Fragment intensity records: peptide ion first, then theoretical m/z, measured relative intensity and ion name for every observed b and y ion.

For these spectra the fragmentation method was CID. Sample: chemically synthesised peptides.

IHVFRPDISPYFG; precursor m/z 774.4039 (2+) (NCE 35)
[223.108,1.5] (y2)
[251.150,14.8] (b2)
[350.219,18.0] (b3)
[386.171,2.6] (y3)
[433.238,1.2] (b7^2)
[483.224,34.2] (y4)
[489.780,0.9] (b8^2)
[497.287,3.5] (b4)
[526.264,0.9] (y9^2)
[533.296,3.6] (b9^2)
[570.256,25.8] (y5)
[581.822,15.3] (b10^2)
[649.332,31.5] (y11^2)
[653.388,24.8] (b5)
[663.354,68.2] (b11^2)
[683.340,4.2] (y6)
[717.862,26.8] (y12^2)
[736.888,100.0] (b12^2)
[750.441,2.8] (b6)
[798.367,0.2] (y7)
[865.468,13.9] (b7)
[895.420,21.0] (y8)
[978.552,45.1] (b8)
[1051.521,10.8] (y9)
[1065.584,63.6] (b9)
[1162.637,0.6] (b10)
[1198.589,29.9] (y10)
[1297.658,50.2] (y11)
[1325.700,9.6] (b11)
[1434.716,0.1] (y12)

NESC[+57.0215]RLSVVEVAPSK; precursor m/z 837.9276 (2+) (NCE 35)
[234.145,0.3] (y2)
[244.093,0.9] (b2)
[331.125,35.2] (b3)
[331.198,35.2] (y3)
[365.211,0.2] (y7^2)
[402.235,15.7] (y4)
[424.190,0.3] (b7^2)
[458.261,0.2] (y9^2)
[473.724,0.8] (b8^2)
[491.155,0.4] (b4)
[501.303,8.7] (y5)
[514.803,2.2] (y10^2)
[523.258,2.0] (b9^2)
[587.780,3.8] (b10^2)
[592.854,0.4] (y11^2)
[630.346,12.1] (y6)
[637.314,3.8] (b11^2)
[647.257,3.9] (b5)
[672.832,1.7] (b12^2)
[672.869,1.7] (y12^2)
[716.385,23.9] (y13^2)
[721.359,0.7] (b13^2)
[729.414,8.1] (y7)
[760.341,3.1] (b6)
[764.875,3.0] (b14^2)
[780.906,3.6] (y14^2)
[828.483,19.9] (y8)
[847.373,2.2] (b7)
[915.515,3.9] (y9)
[946.441,10.5] (b8)
[1028.599,4.8] (y10)
[1045.510,21.9] (b9)
[1174.552,32.1] (b10)
[1184.700,1.0] (y11)
[1273.620,36.7] (b11)
[1344.658,100.0] (b12)
[1344.730,100.0] (y12)
[1431.762,1.0] (y13)
[1528.742,2.7] (b14)

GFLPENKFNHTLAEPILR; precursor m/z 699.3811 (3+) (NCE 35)
[201.147,0.5] (y3^2)
[205.097,3.3] (b2)
[288.203,0.6] (y2)
[314.195,0.2] (y5^2)
[318.181,5.2] (b3)
[349.713,0.5] (y6^2)
[406.255,0.7] (y7^2)
[415.234,0.9] (b4)
[456.779,1.0] (y8^2)
[467.245,1.0] (b8^2)
[498.340,23.4] (y4)
[524.267,0.5] (b9^2)
[525.309,3.4] (y9^2)
[544.277,1.1] (b5)
[582.330,7.5] (y10^2)
[592.796,11.5] (b10^2)
[627.382,7.8] (y5)
[643.320,20.7] (b11^2)
[658.320,2.4] (b6)
[719.912,1.7] (y12^2)
[735.380,5.2] (b13^2)
[776.933,3.5] (y13^2)
[786.414,1.5] (b7)
[799.902,10.6] (b14^2)
[811.504,18.9] (y7)
[841.455,3.8] (y14^2)
[889.981,100.0] (y15^2)
[904.970,0.8] (b16^2)
[912.551,13.3] (y8)
[933.483,0.9] (b8)
[961.512,3.1] (b17^2)
[1047.526,3.6] (b9)
[1049.610,1.5] (y9)
[1163.653,0.5] (y10)
[1184.585,1.7] (b10)
[1310.722,0.2] (y11)
[1438.817,0.1] (y12)

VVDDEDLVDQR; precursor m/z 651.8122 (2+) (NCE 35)
[199.144,8.2] (b2)
[303.178,42.6] (y2)
[314.171,6.1] (b3)
[373.196,1.3] (y6^2)
[418.204,70.2] (y3)
[429.198,6.5] (b4)
[437.717,0.6] (y7^2)
[495.230,1.9] (y8^2)
[517.273,42.7] (y4)
[552.744,7.0] (y9^2)
[558.241,11.6] (b5)
[602.278,10.5] (y10^2)
[630.357,22.5] (y5)
[673.268,12.8] (b6)
[745.384,31.7] (y6)
[786.352,32.7] (b7)
[874.427,17.6] (y7)
[885.420,45.8] (b8)
[989.453,15.8] (y8)
[1000.447,19.0] (b9)
[1104.480,100.0] (y9)
[1128.505,6.9] (b10)
[1203.549,2.4] (y10)

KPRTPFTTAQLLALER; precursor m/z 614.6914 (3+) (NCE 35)
[175.119,1.1] (y1)
[209.126,0.4] (y3^2)
[226.155,0.4] (b2)
[242.156,1.8] (b4^2)
[290.682,0.6] (b5^2)
[301.187,3.1] (y5^2)
[304.162,8.2] (y2)
[357.729,1.7] (y6^2)
[364.216,2.7] (b6^2)
[382.256,1.5] (b3)
[414.740,11.6] (b7^2)
[417.246,28.0] (y3)
[421.758,4.5] (y7^2)
[457.277,3.7] (y8^2)
[465.264,12.9] (b8^2)
[483.304,14.6] (b4)
[488.283,69.7] (y4)
[500.782,67.6] (b9^2)
[507.801,3.8] (y9^2)
[558.325,4.9] (y10^2)
[564.812,57.6] (b10^2)
[580.357,3.8] (b5)
[601.367,99.1] (y5)
[621.354,13.7] (b11^2)
[631.859,1.6] (y11^2)
[677.896,100.0] (b12^2)
[680.385,3.7] (y12^2)
[713.414,44.2] (b13^2)
[714.451,59.2] (y6)
[727.425,8.5] (b6)
[730.909,1.9] (y13^2)
[769.956,25.1] (b14^2)
[808.960,2.6] (y14^2)
[828.473,12.3] (b7)
[834.478,12.0] (b15^2)
[842.509,49.9] (y7)
[857.486,34.5] (y15^2)
[913.547,13.5] (y8)
[929.520,3.6] (b8)
[1000.557,12.4] (b9)
[1014.594,5.6] (y9)
[1115.642,2.2] (y10)
[1128.616,3.5] (b10)
[1241.700,0.3] (b11)
[1262.710,0.2] (y11)

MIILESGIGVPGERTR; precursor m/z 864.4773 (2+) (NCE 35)
[245.132,2.1] (b2)
[276.167,9.7] (y2)
[358.216,15.7] (b3)
[432.268,17.8] (y3)
[436.241,2.3] (y8^2)
[471.300,5.8] (b4)
[492.783,4.3] (y9^2)
[521.294,6.1] (y10^2)
[561.310,4.5] (y4)
[564.810,100.0] (y11^2)
[600.343,5.2] (b5)
[618.332,5.1] (y5)
[629.331,7.7] (y12^2)
[685.873,18.6] (y13^2)
[687.375,2.8] (b6)
[715.385,80.7] (y6)
[742.415,29.9] (y14^2)
[744.396,16.5] (b7)
[777.421,7.1] (b15^2)
[798.957,15.5] (y15^2)
[814.453,15.1] (y7)
[857.480,3.3] (b8)
[871.474,13.0] (y8)
[914.502,13.5] (b9)
[984.559,10.5] (y9)
[1013.570,14.8] (b10)
[1041.580,14.3] (y10)
[1110.623,7.6] (b11)
[1128.612,21.4] (y11)
[1167.644,1.8] (b12)
[1257.655,8.6] (y12)
[1296.687,2.1] (b13)
[1370.739,7.1] (y13)
[1452.788,13.3] (b14)
[1483.823,3.2] (y14)
[1553.836,22.6] (b15)

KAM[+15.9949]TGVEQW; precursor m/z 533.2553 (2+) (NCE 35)
[200.139,1.0] (b2)
[205.097,40.5] (y1)
[253.126,0.3] (b5^2)
[302.660,0.5] (b6^2)
[333.156,19.8] (y2)
[347.175,11.9] (b3)
[367.181,1.7] (b7^2)
[431.210,7.1] (b8^2)
[448.222,5.7] (b4)
[462.198,24.7] (y3)
[505.244,2.9] (b5)
[561.267,3.0] (y4)
[604.312,69.3] (b6)
[618.288,4.3] (y5)
[719.336,12.3] (y6)
[733.355,49.9] (b7)
[861.413,100.0] (b8)
[866.371,2.3] (y7)
[937.408,1.2] (y8)

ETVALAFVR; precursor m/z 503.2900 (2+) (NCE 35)
[175.119,2.9] (y1)
[231.098,2.3] (b2)
[274.187,15.6] (y2)
[303.192,0.6] (y5^2)
[330.166,2.7] (b3)
[338.711,1.3] (y6^2)
[388.245,3.1] (y7^2)
[401.203,4.3] (b4)
[421.256,54.6] (y3)
[438.769,0.5] (y8^2)
[492.293,100.0] (y4)
[514.287,3.6] (b5)
[585.324,4.3] (b6)
[605.377,29.0] (y5)
[676.414,22.1] (y6)
[732.393,1.5] (b7)
[775.482,9.7] (y7)
[831.461,1.5] (b8)
[876.530,0.3] (y8)